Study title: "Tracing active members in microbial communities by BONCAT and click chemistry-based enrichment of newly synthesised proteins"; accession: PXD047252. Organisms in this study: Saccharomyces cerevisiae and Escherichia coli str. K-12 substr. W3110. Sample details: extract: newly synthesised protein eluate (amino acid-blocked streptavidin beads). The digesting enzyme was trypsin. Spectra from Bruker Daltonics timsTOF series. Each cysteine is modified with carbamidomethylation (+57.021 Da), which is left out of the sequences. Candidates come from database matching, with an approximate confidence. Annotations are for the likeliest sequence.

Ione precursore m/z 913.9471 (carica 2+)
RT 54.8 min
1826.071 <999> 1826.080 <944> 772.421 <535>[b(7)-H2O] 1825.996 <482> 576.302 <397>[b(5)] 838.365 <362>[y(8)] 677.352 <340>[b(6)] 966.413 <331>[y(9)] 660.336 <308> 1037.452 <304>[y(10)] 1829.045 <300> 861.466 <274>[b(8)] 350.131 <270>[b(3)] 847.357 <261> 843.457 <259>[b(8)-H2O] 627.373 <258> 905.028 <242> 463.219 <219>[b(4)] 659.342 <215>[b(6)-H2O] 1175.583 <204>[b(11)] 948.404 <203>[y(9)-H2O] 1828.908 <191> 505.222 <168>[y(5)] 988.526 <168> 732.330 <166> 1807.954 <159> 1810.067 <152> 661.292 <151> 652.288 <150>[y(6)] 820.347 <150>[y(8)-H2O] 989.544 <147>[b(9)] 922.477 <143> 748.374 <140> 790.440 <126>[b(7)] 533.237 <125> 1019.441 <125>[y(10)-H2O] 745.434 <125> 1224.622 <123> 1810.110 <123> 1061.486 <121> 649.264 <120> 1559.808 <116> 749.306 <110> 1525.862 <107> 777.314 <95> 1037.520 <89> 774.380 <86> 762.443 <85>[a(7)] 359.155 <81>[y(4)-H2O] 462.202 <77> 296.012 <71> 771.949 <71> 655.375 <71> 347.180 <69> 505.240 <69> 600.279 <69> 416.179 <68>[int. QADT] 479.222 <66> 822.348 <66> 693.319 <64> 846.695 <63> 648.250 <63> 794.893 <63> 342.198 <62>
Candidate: AYDLLTLAQGEFQADTA
Conf.: very high, 99%
Monoisotopic mass: 1825.8734 Da | Precursor error: +3.4 ppm | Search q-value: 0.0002 | Source protein: 2,3-bisphosphoglycerate-independent phosphoglycerate mutase (gpmI, Q8XDE9) | Protein's organism: Escherichia coli | Precursor neutral mass: 1825.880 Da | Order not fixed by the main ion series: A1-D3, G10-E11, Q13-A17